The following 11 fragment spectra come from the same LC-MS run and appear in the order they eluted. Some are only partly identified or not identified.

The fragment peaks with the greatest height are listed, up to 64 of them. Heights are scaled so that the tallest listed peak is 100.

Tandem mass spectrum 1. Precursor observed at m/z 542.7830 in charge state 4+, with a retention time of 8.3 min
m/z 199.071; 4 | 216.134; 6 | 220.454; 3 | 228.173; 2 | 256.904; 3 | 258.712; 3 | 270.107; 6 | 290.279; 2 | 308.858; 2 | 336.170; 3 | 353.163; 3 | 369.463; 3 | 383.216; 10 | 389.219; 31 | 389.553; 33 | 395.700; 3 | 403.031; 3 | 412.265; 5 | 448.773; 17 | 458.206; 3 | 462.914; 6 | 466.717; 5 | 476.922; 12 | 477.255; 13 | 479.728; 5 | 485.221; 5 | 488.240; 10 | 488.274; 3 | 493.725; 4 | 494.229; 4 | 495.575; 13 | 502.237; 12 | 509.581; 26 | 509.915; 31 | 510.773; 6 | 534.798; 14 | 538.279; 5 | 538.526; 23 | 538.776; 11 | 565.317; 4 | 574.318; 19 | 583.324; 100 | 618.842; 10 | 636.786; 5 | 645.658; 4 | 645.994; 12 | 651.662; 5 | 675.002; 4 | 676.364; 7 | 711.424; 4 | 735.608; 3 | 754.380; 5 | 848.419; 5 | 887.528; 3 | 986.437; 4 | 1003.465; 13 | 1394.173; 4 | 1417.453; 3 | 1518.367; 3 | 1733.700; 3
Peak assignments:
ion	m/z
y_11^2	583.324
y_11^3+i	389.553
y_11^3	389.219
parent-NH3^4	538.526
y_11-H2O^2	574.318
y_8^2	448.773
y_10^2	534.798
b_9	1003.465
b_9^2	502.237
parent-NH3^4+i	538.776
y_12^2	618.842
internal-PGD	270.107
b_2	216.134
parent-H2O^4	538.279
y_3	412.265
y_16^2	848.419
b_8^2	466.717
b_12^2	636.786
y_18^3	651.662
y_6	711.424
b_9-NH3^2+i	494.229
b_9-NH3	986.437
b_9-NH3^2	493.725
b_8-NH3^2	458.206
b_6-H2O^2	336.170
Peptide: SKEKESENAPGDGKGNKHKK (confidence 0.90)
Elemental formula: C89H150N30O33
Explained intensity: 61%
Neutral mass: 2167.103 Da
Order taken from the database: S1-K2, E3-K4, E5-N8, G11-D12, G13-K14, G15-K17, H18-K20

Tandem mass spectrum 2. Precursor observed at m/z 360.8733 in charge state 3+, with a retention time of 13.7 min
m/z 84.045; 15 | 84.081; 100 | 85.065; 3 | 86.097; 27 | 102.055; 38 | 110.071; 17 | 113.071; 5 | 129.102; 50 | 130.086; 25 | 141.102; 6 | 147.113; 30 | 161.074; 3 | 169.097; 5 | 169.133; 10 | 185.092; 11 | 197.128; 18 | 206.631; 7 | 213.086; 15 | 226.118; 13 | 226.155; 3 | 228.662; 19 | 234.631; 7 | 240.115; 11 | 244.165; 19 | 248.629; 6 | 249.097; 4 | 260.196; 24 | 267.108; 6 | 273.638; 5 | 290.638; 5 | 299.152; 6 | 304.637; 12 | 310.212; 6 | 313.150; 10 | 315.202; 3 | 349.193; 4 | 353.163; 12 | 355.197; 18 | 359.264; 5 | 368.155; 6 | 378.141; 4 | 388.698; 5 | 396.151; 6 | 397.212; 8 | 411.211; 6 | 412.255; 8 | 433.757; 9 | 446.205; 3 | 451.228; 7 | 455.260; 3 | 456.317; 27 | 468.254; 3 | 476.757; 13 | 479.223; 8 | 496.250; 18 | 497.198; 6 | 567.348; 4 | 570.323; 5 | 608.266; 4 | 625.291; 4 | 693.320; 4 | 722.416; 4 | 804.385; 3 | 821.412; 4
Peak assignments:
ion	m/z
immonium K-NH3	84.081
y_1-H2O	129.102
immonium E	102.055
y_1	147.113
y_4	456.317
immonium L/I	86.097
y_1-NH3	130.086
y_2	260.196
y_4^2	228.662
internal-PV	197.128
b_4	496.250
parent-NH3^3	355.197
immonium H	110.071
immonium E-H2O	84.045
y_8^2	476.757
b_5-NH3^2	304.637
b_6-NH3^2	353.163
b_4-NH3^2	240.115
internal-PV-CO	169.133
b_5^2	313.150
b_4-NH3	479.223
b_4^2	248.629
internal-PVI	310.212
internal-EH	267.108
internal-EHE	396.151
b_7^2	411.211
internal-TEH	368.155
internal-TEHE	497.198
y_3	359.264
y_6	722.416
b_5	625.291
internal-EHE-H2O	378.141
internal-EH-H2O	249.097
b_7	821.412
b_5-NH3	608.266
y_5-H2O	567.348
a_4	468.254
b_7-NH3	804.385
Peptide: KTEHEPVIK (confidence 0.70); else KTQ(deam)HEPVIK (confidence 0.20)
Another sequence also explains some of the peaks.
Neutral mass: 1079.598 Da

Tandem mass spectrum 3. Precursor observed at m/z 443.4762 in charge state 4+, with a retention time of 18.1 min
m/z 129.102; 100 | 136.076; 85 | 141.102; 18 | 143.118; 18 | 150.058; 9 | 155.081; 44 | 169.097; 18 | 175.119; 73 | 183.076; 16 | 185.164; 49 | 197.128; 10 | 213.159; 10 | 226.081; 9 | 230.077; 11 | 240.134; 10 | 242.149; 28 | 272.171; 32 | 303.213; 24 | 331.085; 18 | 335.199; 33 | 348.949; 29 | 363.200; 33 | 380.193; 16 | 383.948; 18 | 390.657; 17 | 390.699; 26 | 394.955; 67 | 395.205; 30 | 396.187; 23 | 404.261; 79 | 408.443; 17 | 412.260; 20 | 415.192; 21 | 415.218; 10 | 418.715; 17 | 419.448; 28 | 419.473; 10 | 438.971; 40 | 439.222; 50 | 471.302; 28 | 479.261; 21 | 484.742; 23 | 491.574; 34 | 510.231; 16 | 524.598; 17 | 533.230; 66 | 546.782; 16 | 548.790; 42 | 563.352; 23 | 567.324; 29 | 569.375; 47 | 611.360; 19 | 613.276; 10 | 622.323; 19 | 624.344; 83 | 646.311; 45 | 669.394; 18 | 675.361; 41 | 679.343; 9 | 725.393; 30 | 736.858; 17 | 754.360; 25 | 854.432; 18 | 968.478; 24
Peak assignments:
ion	m/z
immonium Y	136.076
y_5	624.344
y_3	404.261
y_1	175.119
parent-NH3^4	439.222
y_9^2	548.790
parent-H2O^4	438.971
y_12^3	491.574
y_6^2	363.200
y_6	725.393
y_4	567.324
y_8	968.478
y_2	303.213
y_8^2	484.742
b_4-H2O	396.187
y_10^2	622.323
y_7	854.432
y_13^3	524.598
y_7-H2O^2	418.715
y_12^2	736.858
b_2-NH3	183.076
b_5-H2O	510.231
internal-N(deam)N	230.077
y_10^3	415.218
y_11^2	679.343
Peptide: QAVN(deam)NFKNETGYTKR (confidence 0.60); else QAVNN(deam)FKNETGYTKR (confidence 0.25); else Q(deam)AVNNFKNETGYTKR (confidence 0.10)
The fragments leave the site open.
Neutral mass: 1769.876 Da

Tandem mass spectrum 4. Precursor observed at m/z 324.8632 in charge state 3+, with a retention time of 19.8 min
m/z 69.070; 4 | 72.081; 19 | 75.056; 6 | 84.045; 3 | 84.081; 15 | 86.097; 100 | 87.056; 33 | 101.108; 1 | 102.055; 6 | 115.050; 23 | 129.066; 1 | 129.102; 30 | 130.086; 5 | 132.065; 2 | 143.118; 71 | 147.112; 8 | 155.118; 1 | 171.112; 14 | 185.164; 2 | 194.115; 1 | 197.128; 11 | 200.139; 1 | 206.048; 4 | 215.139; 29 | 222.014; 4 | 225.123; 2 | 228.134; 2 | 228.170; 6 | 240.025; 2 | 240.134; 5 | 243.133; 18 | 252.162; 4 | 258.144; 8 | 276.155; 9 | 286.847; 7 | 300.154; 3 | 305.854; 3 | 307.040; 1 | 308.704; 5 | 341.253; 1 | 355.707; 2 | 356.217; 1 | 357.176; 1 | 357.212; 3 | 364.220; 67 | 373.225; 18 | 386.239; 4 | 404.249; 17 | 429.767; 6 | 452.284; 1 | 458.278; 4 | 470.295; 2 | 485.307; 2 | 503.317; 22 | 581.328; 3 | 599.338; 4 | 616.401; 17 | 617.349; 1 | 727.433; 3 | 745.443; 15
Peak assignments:
ion	m/z
immonium L/I	86.097
internal-GI-CO	143.118
y_6-H2O^2	364.220
a_2	87.056
y_1-H2O	129.102
internal-IE-CO	215.139
b_2	115.050
y_4	503.317
immonium V	72.081
y_6^2	373.225
internal-IE	243.133
y_5	616.401
y_3	404.249
immonium K-NH3	84.081
y_6	745.443
internal-GI	171.112
y_2	276.155
y_2-H2O	258.144
y_1	147.112
y_7^3	286.847
y_7^2	429.767
immonium E	102.055
internal-VK	228.170
y_5^2	308.704
y_1-NH3	130.086
y_3-H2O	386.239
y_4^2	252.162
y_8^2	458.278
y_6-H2O	727.433
internal-GIE	300.154
internal-VKE	357.212
immonium E-H2O	84.045
y_8^3	305.854
b_3	228.134
internal-IE-H2O	225.123
internal-EIVK	470.295
y_4-H2O	485.307
internal-IVK	341.253
b_4	357.176
immonium K	101.108
internal-IEI	356.217
a_3	200.139
y_3-NH3^2	194.115
Peptide: GGIEIVKEK (confidence 0.99)
Elemental formula: C43H77N11O14
Explained intensity: 92%
Neutral mass: 971.568 Da
Order taken from the database: none

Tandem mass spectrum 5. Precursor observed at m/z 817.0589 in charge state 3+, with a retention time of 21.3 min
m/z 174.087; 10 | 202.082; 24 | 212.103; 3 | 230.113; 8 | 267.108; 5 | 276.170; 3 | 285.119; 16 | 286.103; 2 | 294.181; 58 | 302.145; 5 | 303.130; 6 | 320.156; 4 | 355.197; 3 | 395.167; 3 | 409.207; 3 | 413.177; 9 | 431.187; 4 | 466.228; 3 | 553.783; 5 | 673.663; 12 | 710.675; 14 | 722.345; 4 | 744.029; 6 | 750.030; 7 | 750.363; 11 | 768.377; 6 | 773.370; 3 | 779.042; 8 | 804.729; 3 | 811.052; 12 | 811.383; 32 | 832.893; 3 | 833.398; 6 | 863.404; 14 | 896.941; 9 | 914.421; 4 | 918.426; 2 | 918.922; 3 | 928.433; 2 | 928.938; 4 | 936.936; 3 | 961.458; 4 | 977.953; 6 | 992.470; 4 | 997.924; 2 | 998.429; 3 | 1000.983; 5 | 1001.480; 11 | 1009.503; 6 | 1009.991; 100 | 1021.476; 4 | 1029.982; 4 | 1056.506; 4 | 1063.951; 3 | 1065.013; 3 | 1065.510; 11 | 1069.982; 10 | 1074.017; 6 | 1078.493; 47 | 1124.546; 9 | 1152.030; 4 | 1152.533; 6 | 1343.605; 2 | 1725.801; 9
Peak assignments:
ion	m/z
y_17^2	1009.991
y_2	294.181
b_19^2	1078.493
parent-NH3^3	811.383
b_2	202.082
b_3-H2O	285.119
parent-H2O^3	811.052
y_17-NH3^2	1001.480
y_18-NH3^2	1065.510
b_13^2	750.363
a_2	174.087
b_19-NH3^2	1069.982
b_4-H2O	413.177
y_19^2	1124.546
y_15^2	896.941
y_20^3	779.042
internal-TQ	230.113
y_19^3	750.030
y_14^2+i	833.398
y_18^2	1074.017
b_3	303.130
b_20^2+i	1152.533
y_13^2	768.377
y_9^2	553.783
y_17-H2O^2	1000.983
b_8	914.421
b_4	431.187
b_17^2	992.470
y_16^2	961.458
b_20^2	1152.030
y_18-H2O^2	1065.013
internal-PEK	355.197
y_4	466.228
y_14^2	832.893
internal-TQ-H2O	212.103
y_2-H2O	276.170
y_3	409.207
b_3-NH3	286.103
b_12	1343.605
b_16^2	928.433
Peptide: NSTQPEKESNLDRLNEQGN(deam)FK (confidence 0.99)
Elemental formula: C101H161N31O40
Explained intensity: 79%
Neutral mass: 2448.155 Da
Order taken from the database: S9-D12, L14-E16

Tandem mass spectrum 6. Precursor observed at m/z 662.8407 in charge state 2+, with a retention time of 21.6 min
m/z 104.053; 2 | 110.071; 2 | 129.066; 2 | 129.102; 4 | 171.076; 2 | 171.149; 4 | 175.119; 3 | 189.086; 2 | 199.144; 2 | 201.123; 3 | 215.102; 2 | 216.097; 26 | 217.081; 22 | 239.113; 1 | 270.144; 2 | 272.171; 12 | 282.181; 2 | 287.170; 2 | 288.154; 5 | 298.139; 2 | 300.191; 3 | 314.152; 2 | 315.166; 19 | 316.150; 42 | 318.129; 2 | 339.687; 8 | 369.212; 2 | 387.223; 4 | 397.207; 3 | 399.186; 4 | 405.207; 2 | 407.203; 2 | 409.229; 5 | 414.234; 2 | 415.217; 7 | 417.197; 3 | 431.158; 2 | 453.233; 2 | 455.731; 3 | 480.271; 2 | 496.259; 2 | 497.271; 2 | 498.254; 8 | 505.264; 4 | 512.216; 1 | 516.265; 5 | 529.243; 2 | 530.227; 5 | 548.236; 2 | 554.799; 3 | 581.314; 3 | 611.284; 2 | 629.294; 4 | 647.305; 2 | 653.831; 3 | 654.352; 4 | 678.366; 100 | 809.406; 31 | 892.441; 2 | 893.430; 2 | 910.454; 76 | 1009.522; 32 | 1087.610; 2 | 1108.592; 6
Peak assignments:
ion	m/z
y_6	678.366
y_8	910.454
b_3	316.150
y_9	1009.522
y_7	809.406
b_2	217.081
y_2	272.171
b_5-H2O	498.254
y_6^2	339.687
b_4	415.217
y_10	1108.592
b_5	516.265
a_3	288.154
y_3	409.229
b_6-H2O	629.294
a_4	387.223
internal-VV-CO	171.149
y_9^2	505.264
internal-VVT	300.191
y_5	581.314
y_1	175.119
parent-H2O^2	653.831
y_10^2	554.799
y_8^2	455.731
internal-VT	201.123
b_4-H2O	397.207
a_2	189.086
immonium H	110.071
internal-VV	199.144
internal-PTA	270.144
immonium M	104.053
internal-PTAH	407.203
y_8-NH3	893.430
y_7^2	405.207
y_4	480.271
b_6	647.305
y_9-H2O^2	496.259
internal-VVT-H2O	282.181
y_8-H2O	892.441
internal-N(deam)V	215.102
b_3-H2O	298.139
Peptide: TN(deam)VVTMPTAHPR (confidence 0.99)
Elemental formula: C56H93N17O18S
Explained intensity: 82%
Neutral mass: 1323.667 Da
Order taken from the database: T1-N2

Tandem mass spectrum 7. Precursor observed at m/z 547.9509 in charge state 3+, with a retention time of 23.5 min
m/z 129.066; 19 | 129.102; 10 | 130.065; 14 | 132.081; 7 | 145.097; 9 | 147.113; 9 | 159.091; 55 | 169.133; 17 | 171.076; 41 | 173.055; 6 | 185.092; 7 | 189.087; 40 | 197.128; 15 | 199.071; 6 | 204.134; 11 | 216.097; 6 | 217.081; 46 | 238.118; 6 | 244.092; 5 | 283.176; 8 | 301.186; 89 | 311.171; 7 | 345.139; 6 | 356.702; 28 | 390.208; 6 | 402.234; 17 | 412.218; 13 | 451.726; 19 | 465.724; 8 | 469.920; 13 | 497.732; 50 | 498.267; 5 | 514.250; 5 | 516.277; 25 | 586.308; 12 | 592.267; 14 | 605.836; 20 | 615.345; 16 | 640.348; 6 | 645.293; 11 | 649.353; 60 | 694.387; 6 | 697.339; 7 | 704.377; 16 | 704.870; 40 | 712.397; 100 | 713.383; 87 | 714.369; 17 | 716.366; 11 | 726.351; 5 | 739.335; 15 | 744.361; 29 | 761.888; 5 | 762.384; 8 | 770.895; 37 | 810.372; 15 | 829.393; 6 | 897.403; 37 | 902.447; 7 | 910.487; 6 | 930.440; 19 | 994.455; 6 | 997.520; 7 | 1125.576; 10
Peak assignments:
ion	m/z
y_7	712.397
y_3	301.186
y_13^2	713.383
y_12^2	649.353
immonium W	159.091
b_2	217.081
a_2	189.087
y_13-NH3^2	704.870
y_14^2	770.895
b_7	744.361
y_7^2	356.702
y_5	516.277
y_11^2	605.836
b_8	930.440
internal-PV-CO	169.133
y_4	402.234
y_13-H2O^2	704.377
y_6	615.345
internal-PV	197.128
internal-PVNT	412.218
a_7	716.366
y_2	204.134
b_6	645.293
y_1-H2O	129.102
y_1	147.113
b_8^2	465.724
y_14-NH3^2	762.384
y_3-H2O	283.176
internal-PVN	311.171
a_8	902.447
y_12-H2O^2	640.348
b_3	345.139
internal-QS	216.097
b_2-H2O	199.071
y_7-H2O	694.387
b_9^2	514.250
b_7-H2O	726.351
internal-DQ	244.092
y_14-H2O^2	761.888
y_5-H2O	498.267
Peptide: TDQSGRVWPVNTPGK (confidence 0.99)
Elemental formula: C71H112N22O23
Explained intensity: 72%
Neutral mass: 1640.831 Da
Order taken from the database: G5-R6

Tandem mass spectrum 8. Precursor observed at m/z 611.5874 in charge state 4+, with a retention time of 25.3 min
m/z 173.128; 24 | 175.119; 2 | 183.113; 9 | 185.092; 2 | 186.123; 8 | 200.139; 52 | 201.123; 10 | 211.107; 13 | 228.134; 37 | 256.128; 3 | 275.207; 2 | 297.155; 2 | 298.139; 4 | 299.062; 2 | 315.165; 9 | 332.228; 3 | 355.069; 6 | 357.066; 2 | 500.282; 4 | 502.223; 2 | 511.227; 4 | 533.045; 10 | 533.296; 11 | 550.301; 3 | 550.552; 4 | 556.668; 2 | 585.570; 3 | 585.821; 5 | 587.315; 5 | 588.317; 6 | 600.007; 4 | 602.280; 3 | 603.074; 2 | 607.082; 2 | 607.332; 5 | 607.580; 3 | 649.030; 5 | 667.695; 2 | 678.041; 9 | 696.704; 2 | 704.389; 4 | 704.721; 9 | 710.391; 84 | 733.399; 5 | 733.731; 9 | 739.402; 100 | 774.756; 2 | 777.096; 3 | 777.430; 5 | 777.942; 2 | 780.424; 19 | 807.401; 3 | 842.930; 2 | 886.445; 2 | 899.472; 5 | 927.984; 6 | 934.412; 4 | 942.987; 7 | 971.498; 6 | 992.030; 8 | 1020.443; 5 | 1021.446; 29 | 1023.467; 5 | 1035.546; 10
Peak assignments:
ion	m/z
y_21^3	739.402
y_20^3	710.391
a_2	200.139
b_2	228.134
internal-LS-CO	173.128
b_2-NH3	211.107
y_20^4+i	533.296
y_20^4	533.045
internal-LS	201.123
internal-LS-H2O	183.113
b_3	315.165
y_19^3	678.041
internal-GK	186.123
y_22^3+i	777.430
y_18^3	649.030
parent-NH3^4	607.332
y_17^3	600.007
b_3-NH3	298.139
parent-NH3^4+i	607.580
y_22^3	777.096
internal-PAS	256.128
y_3	332.228
y_15^2	777.942
internal-SP	185.092
y_2	275.207
b_3-H2O	297.155
parent-H2O^4	607.082
Peptide: NLSPSFSRPASTIARPNMALGKK (confidence 0.90)
Elemental formula: C106H179N33O31S
Explained intensity: 68%
Neutral mass: 2442.320 Da
Order taken from the database: S7-R8, P9-L20

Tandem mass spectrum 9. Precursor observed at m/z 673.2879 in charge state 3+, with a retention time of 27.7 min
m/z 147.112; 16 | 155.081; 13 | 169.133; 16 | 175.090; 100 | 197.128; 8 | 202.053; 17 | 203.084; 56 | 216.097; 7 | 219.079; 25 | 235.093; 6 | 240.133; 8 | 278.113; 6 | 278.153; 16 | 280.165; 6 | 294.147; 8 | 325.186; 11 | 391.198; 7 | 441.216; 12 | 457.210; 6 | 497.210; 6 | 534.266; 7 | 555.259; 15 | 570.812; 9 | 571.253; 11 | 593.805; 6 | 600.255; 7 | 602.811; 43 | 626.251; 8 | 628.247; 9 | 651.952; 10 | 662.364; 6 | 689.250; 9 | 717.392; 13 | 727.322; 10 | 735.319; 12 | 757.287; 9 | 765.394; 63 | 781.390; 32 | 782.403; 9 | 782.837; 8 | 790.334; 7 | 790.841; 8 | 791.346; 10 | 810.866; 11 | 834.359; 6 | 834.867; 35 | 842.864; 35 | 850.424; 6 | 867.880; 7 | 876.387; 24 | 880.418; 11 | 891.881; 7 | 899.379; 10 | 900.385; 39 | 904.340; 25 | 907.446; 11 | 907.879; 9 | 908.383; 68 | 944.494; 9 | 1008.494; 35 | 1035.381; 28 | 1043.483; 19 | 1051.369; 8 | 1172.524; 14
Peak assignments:
ion	m/z
y_6	765.394
y_15^2	900.385
y_14^2	834.867
b_2	219.079
y_8	1043.483
y_1	147.112
y_2	278.153
y_4	555.259
y_9	1172.524
b_2-CH4SO	155.081
y_3	441.216
y_7	880.418
internal-PIN	325.186
parent-CH4SO^3	651.952
y_13^2	791.346
y_12^2	727.322
y_13-NH3^2	782.837
y_15-NH3^2	891.881
internal-INY	391.198
Peptide: AM(ox)MSQSGHEYDPINYMK (confidence 0.85); else AMM(ox)SQSGHEYDPINYMK (confidence 0.15)
The fragments leave the site open.
Elemental formula: C85H128N22O29S3
Explained intensity: 31%
Neutral mass: 2016.842 Da
Order taken from the database: A1-M2, S6-H8, P12-I13
Further peaks fit a co-eluting peptide: AAPVTGGMGAVLM(ox)R [z=2] - b_3 240.133, y_6 662.364, y_8 850.424, y_9 907.446, y_10 1008.494

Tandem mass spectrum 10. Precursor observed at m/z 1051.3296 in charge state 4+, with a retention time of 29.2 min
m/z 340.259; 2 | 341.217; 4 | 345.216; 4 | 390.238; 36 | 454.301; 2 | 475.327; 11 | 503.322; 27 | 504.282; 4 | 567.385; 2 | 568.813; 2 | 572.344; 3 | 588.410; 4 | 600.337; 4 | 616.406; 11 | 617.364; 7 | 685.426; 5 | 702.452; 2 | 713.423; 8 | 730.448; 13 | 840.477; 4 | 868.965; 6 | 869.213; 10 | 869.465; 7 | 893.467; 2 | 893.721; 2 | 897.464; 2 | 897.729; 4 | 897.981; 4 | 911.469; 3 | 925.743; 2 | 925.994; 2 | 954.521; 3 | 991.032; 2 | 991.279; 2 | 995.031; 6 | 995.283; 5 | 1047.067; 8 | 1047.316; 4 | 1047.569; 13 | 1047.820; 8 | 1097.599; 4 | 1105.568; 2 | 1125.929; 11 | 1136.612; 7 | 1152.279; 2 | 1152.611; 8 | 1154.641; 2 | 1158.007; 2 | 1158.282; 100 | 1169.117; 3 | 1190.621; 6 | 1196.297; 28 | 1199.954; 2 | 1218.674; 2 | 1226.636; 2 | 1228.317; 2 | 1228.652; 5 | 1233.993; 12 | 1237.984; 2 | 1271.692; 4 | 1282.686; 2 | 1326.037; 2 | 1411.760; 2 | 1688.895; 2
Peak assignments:
ion	m/z
y_31^3	1158.282
b_3	390.238
y_32^3	1196.297
b_4	503.322
b_6	730.448
y_19^2+i	1047.569
y_33^3	1233.993
a_4	475.327
b_5	616.406
y_30^3	1125.929
b_6-NH3	713.423
y_19^2	1047.067
y_10	1136.612
y_15^2	840.477
y_20^2	1097.599
a_5	588.410
y_34^3	1271.692
internal-ILN	341.217
internal-YILN	504.282
y_8	911.469
y_35^3	1326.037
a_6	702.452
b_11	1282.686
b_10	1154.641
y_8-H2O	893.467
y_10^2	568.813
Peptide: LLYILNPPETQVEKEQITGQIDKSTVKPKPQLSHSSR (confidence 0.90)
Elemental formula: C186H309N51O59
Explained intensity: 70%
Neutral mass: 4201.289 Da
Order taken from the database: P8-T10, V12-I17, G19-D22, K23-K27, P28-K29, P30-R37

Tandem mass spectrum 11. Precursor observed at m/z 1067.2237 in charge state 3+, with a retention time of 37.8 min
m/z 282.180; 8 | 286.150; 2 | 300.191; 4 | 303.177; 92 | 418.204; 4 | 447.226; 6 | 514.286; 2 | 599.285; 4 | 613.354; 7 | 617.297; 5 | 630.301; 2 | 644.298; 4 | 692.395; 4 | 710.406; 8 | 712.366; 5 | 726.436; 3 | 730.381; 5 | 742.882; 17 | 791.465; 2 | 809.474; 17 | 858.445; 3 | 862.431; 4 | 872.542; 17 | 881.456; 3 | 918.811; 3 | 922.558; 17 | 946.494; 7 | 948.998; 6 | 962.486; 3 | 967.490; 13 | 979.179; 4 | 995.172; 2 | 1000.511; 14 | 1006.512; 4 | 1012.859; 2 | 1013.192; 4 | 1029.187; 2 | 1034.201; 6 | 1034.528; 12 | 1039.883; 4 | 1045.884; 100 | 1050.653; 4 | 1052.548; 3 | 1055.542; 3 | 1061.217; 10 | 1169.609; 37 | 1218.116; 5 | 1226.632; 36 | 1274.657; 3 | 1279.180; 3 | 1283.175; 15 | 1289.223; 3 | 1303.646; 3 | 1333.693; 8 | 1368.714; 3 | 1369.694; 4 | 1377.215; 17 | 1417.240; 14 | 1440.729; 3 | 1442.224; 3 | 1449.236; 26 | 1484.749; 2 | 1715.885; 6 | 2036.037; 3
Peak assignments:
ion	m/z
parent-CH4SO^3	1045.884
y_2	303.177
y_20^2	1169.609
y_21^2	1226.632
b_26^2	1449.236
y_12^2	742.882
y_24^2	1377.215
y_22^2	1283.175
y_26^3	1000.511
y_25^3	967.490
y_27^3+i	1034.528
parent-H2O^3	1061.217
y_23^2	1333.693
b_3-H2O	282.180
y_16^2	948.998
b_4	447.226
y_27^3	1034.201
b_16	1715.885
b_7-H2O	730.381
y_21-NH3^2	1218.116
b_6-H2O	617.297
b_8	862.431
y_17^2	1006.512
b_3	300.191
y_3	418.204
y_5	644.298
b_26-NH3^2	1440.729
y_22-NH3^2	1274.657
y_25-NH3^2	1442.224
b_12	1303.646
b_16^2	858.445
y_12	1484.749
y_2-NH3	286.150
Peptide: VTVM(ox)STINPTKDLLADLIGC(cam)QRLPEDQR (confidence 0.90)
Elemental formula: C135H231N39O46S2
Explained intensity: 75%
Neutral mass: 3198.649 Da
Order taken from the database: P9-K11, L13-D16, L17-L23, P24-E25, Q27-R28

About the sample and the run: Source organism: Homo sapiens. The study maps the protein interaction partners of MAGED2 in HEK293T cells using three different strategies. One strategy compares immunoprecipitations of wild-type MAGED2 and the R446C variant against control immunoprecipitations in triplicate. The sample: strain: HEK293T; material: cells. Proteins were digested with trypsin. Fragmentation method: HCD.